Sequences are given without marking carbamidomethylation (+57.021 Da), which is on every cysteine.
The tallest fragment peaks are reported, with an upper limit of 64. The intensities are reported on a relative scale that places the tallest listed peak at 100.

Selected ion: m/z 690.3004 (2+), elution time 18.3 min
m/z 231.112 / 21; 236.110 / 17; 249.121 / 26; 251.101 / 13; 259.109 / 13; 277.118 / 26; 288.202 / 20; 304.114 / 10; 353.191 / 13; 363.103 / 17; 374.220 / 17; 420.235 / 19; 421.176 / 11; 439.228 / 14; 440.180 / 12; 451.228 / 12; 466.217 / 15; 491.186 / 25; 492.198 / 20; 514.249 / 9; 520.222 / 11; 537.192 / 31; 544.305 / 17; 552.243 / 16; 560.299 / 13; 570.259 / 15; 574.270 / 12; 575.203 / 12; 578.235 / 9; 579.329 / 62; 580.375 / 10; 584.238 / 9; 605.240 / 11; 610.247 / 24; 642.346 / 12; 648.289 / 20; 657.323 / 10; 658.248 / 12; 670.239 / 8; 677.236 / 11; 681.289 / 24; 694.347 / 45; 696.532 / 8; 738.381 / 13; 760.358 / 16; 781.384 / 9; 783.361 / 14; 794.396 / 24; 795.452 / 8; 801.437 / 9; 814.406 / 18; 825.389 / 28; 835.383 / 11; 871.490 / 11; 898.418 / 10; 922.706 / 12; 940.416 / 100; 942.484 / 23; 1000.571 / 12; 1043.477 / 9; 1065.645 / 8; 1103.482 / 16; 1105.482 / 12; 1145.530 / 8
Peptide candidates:
#1 EFYDMDQYIR: 0.99
Modifications: none
Elemental formula: C62H86N14O20S
Intensity explained: 38%
Backbone bonds with an ion: 6 of 9
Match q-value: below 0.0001
Source protein: Casein kinase II subunit alpha (CKA1, P15790)
Taxon: Saccharomyces cerevisiae
Neutral mass: 1378.586 Da
What each peak is:
y7	940.416
y4	579.329
y5	694.347
b4-H2O	537.192
y6	825.389
a2	249.121
b2	277.118
prec-H2O++	681.289
y2	288.202
y8++	552.243
y8	1103.482
b2-H2O	259.109
b3	440.180

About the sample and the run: The origin of the sample is Saccharomyces cerevisiae. The sample: strain: BY4741; material: isolated vacuoles; genotype: vps35 deletion; time: stationary phase. Proteolysis: trypsin. Run on timsTOF Pro.